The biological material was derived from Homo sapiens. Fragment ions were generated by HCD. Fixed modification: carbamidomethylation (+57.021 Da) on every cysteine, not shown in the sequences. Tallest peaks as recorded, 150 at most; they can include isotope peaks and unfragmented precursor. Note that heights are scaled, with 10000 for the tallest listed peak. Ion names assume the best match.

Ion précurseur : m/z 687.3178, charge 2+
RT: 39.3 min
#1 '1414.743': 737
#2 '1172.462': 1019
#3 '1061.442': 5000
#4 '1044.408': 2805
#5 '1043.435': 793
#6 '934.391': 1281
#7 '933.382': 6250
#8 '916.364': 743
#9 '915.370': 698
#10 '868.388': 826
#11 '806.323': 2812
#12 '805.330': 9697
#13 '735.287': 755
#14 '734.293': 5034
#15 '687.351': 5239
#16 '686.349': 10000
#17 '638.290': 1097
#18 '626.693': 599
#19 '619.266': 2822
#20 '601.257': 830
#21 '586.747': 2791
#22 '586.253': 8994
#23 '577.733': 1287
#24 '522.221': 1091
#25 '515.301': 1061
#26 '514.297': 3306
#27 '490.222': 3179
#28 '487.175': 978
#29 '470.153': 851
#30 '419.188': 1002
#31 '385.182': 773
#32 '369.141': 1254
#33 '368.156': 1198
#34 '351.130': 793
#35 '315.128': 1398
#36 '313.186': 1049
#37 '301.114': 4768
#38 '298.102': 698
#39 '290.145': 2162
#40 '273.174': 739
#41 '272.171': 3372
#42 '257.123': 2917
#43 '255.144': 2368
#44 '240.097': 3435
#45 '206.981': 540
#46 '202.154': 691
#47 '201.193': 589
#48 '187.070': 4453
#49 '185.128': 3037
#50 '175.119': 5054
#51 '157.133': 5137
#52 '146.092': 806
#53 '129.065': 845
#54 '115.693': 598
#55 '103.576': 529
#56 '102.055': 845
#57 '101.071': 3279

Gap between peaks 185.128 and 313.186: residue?
The two peaks differ by 128.058; this matches glutamine (Q), residue mass 128.059.

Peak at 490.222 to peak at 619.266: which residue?
The distance between the peaks is 129.044, which fits the residue mass of glutamate (E), 129.043.

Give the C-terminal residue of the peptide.
R = arginine.

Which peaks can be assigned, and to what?
805.330 -> y7, 586.253 -> y10-H2O^2, 933.382 -> y8, 157.133 -> a2, 175.119 -> y1, 734.293 -> y6, 1061.442 -> y9, 187.070 -> internal AD, 101.071 -> immonium Q, 490.222 -> y4, 185.128 -> b2, 257.123 -> internal QQ, 619.266 -> y5, 586.747 -> y10-NH3^2, 290.145 -> y2, 315.128 -> internal QAD, 934.391 -> y8+i, 522.221 -> y9-H2O^2, 313.186 -> b3, 419.188 -> y3, 102.055 -> immonium E, 601.257 -> y5-H2O, 1043.435 -> y9-H2O, 385.182 -> internal QQQ, 916.364 -> y8-NH3, 915.370 -> y8-H2O

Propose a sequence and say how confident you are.
  ALQQQADEAEDR (prob. 99%)

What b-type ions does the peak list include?
b2 and b3.

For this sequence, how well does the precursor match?
The deviation from the calculated m/z of 687.3182 is -0.6 ppm.